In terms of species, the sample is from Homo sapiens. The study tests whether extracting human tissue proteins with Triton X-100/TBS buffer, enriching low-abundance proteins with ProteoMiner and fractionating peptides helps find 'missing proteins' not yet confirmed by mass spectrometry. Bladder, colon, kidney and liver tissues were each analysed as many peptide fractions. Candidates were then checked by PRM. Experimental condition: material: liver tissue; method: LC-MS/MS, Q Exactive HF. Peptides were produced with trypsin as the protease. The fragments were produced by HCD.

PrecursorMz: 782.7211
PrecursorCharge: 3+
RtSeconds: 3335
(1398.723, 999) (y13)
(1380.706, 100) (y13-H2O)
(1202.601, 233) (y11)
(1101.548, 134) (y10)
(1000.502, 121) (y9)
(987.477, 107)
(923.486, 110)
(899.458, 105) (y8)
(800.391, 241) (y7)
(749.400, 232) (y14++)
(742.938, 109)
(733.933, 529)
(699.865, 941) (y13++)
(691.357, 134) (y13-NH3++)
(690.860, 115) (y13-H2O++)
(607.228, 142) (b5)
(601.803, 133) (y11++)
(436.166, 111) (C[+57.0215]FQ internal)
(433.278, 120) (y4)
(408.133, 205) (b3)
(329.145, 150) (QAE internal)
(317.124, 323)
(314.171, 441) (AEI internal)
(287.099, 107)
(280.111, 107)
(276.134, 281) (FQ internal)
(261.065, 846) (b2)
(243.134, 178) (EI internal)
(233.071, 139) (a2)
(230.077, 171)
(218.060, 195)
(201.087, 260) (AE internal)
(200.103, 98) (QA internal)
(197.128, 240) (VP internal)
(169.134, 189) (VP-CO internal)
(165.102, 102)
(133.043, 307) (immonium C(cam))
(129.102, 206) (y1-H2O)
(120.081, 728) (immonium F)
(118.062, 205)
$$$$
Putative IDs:
1. [+43.0058]-GC[+57.0215]FQAEIVPVTTTVHDDKGTK: secure
Modifications: carbamylation on the N-terminus and carbamidomethylation on C2 | Calculated mass: 2345.1322 Da | Error: +4.0 ppm | Protein: 3-ketoacyl-CoA thiolase, peroxisomal (ACAA1, P09110) | Location: 217-237 | Observed mass: 2345.141 Da | Order not shown by the fragments: G1-C2, Q4-A5, E6-I7, P9-V10, H15-D17, K18-K21